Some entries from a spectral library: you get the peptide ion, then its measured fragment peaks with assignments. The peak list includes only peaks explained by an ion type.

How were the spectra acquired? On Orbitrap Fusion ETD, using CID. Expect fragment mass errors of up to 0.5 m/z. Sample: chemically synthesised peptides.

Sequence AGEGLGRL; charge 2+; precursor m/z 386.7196
129.14 139 b_2
132.12 65 y_1
258.16 263 b_3
288.19 70 y_2
313.83 210 y_6-H2O^2
315.15 93 b_4
322.81 297 y_6^2
345.27 999 y_3
351.29 103 y_7^2
377.72 899 prec-H2O^2
400.23 114 a_5
410.21 207 b_5-H2O
411.24 42 b_5-H2O isotope
428.22 380 b_5
429.21 70 b_5 isotope
458.33 192 y_4
459.38 44 y_4 isotope
515.35 835 y_5
516.38 224 y_5 isotope
641.35 129 b_7
642.42 42 b_7 isotope
644.46 119 y_6
645.42 43 y_6 isotope
701.44 56 y_7
Est. probability: 99%

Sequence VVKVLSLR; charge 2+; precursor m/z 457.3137
171.14 91 a_2
175.11 59 y_1
199.15 81 b_2
327.24 61 b_3
358.41 999 y_6^2
375.27 141 y_3
408.10 177 y_7^2
426.38 220 b_4
427.36 65 b_4 isotope
448.07 468 prec-H2O^2
488.37 444 y_4
489.29 107 y_4 isotope
539.37 80 b_5
587.43 472 y_5
588.43 147 y_5 isotope
715.52 357 y_6
716.52 124 y_6 isotope
739.55 38 b_7
Est. probability: 99%

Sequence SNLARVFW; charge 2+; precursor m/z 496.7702
202.08 282 b_2
205.12 441 y_1
315.18 224 b_3
352.18 330 y_2
369.18 90 b_4-NH3
386.18 112 b_4
394.90 97 b_7^2
396.32 125 y_6^2
451.20 225 y_3
487.52 990 prec-H2O^2
542.32 104 b_5
607.39 205 y_4
641.35 346 b_6
642.49 118 b_6 isotope
678.41 535 y_5
679.39 210 y_5 isotope
771.41 116 b_7-NH3
788.48 999 b_7
789.50 521 b_7 isotope
791.51 400 y_6
792.52 173 y_6 isotope
Est. probability: 99%

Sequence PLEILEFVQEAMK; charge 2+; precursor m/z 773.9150
340.25 204 b_3
453.29 367 b_4
478.29 189 y_4
538.42 144 a_5
566.32 184 b_5
606.34 388 y_5
695.46 263 b_6
705.38 339 y_6
764.71 999 prec-H2O^2
852.43 704 y_7
853.44 240 y_7 isotope
941.55 208 b_8
981.49 833 y_8
982.48 354 y_8 isotope
1094.55 740 y_9
1095.55 299 y_9 isotope
1336.69 314 y_11
1337.60 195 y_11 isotope
1400.68 216 b_12
1401.66 165 b_12 isotope
Est. probability: 99%